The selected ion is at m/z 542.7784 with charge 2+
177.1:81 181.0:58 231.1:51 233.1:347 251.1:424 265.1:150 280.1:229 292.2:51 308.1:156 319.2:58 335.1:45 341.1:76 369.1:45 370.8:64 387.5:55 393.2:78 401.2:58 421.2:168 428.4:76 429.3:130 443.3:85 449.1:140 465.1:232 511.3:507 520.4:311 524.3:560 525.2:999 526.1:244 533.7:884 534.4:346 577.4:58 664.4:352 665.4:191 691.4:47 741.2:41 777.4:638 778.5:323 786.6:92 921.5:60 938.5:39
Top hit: C[Carbamidomethyl]FLSW[Dioxidation]LVK - 0.85
PTMs: carbamidomethylation on C1 and dioxidation on W5 | Chemical formula: C51H77N11O13S | Mass error: -0.1 ppm | Protein match: Regulator of nonsense transcripts 1 (UPF1, Q92900) | Residues: 237-244 | Observed mass: 1083.542 Da
Peak assignments:
a2+ 280.1
b2+ 308.1
a3+ 393.2
b3+ 421.2
p-H2O++ 533.7
y4+ 577.4
y5+ 664.4
y5+ isotope 665.4
y6+ 777.4
y6+ isotope 778.5
b7-NH3+ 921.5
b7+ 938.5

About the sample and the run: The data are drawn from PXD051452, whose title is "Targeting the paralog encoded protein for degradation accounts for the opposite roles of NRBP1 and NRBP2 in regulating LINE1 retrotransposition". Derived from Homo sapiens. Sample details: strain: MCF-7; material: cells; extract: immunoprecipitate, in-gel trypsin digest. The protease here was trypsin. Fragments were measured at unit resolution, so match them within 0.5 m/z.